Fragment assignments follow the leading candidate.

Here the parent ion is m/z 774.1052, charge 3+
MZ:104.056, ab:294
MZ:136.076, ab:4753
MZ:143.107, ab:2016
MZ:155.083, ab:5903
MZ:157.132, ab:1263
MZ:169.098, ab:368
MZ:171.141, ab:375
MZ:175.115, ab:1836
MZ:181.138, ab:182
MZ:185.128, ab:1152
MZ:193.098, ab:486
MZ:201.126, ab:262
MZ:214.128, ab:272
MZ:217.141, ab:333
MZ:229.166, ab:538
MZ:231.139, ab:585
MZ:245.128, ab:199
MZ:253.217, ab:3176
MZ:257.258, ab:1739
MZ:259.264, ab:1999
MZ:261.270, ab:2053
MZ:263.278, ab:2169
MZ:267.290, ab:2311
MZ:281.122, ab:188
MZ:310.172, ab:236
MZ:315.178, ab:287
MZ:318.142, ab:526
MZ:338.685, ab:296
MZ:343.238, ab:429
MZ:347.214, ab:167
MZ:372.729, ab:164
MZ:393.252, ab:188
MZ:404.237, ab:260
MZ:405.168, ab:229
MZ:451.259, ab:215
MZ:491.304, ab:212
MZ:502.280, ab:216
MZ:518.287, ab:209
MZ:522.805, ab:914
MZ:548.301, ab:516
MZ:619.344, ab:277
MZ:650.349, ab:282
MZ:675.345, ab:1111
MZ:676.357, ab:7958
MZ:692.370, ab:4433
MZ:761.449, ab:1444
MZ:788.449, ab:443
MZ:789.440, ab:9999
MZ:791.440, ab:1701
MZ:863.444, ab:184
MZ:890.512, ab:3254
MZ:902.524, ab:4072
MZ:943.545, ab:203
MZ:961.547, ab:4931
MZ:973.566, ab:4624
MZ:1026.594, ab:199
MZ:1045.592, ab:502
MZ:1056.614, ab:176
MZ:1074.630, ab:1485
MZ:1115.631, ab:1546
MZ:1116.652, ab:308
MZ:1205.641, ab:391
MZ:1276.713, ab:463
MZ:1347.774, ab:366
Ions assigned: {"692.370": "y6", "791.440": "y7 +V", "890.512": "y8 +V", "961.547": "y9 +A", "1074.630": "y10 +I", "1276.713": "y12 +AM", "548.301": "b3 +(tmtpro)-DAG", "619.344": "b4 +A", "676.357": "b5 +G", "789.440": "b6 +L", "902.524": "b7 +L", "973.566": "b8 +A", "1115.631": "b10 +AA", "245.128": "y2-17", "675.345": "y6-17", "943.545": "y9-18", "1056.614": "y10-18", "1026.594": "b9-18", "761.449": "a6", "155.083": "int(PG)", "157.132": "int(LA-28)", "185.128": "int(LA)", "318.142": "int(PGY)", "136.076": "imm(Y)"}
Best match: (tmtpro)-DAGAGLLAAAMIAVVPGYISR - near certain, 99%
Molecular formula: C98[13C]7H175N25[15N]2O29S
Calculated monoisotopic mass: 2319.2945 Da
Mass error: -0.3 ppm
Share of listed intensity explained: 69%
Observed mass: 2319.294 Da
Order not shown by the fragments: D1-G3, P16-R21

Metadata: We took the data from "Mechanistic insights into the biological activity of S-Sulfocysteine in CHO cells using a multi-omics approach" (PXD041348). Sample species: Cricetulus griseus. Recorded for this sample: run type: fraction series; strain: CHO-K1 GS; material: cells; extract: tryptic peptides, high pH reversed-phase fraction; fraction: fraction 1. Protease used: trypsin. Mass spectrometer used: timsTOF Pro.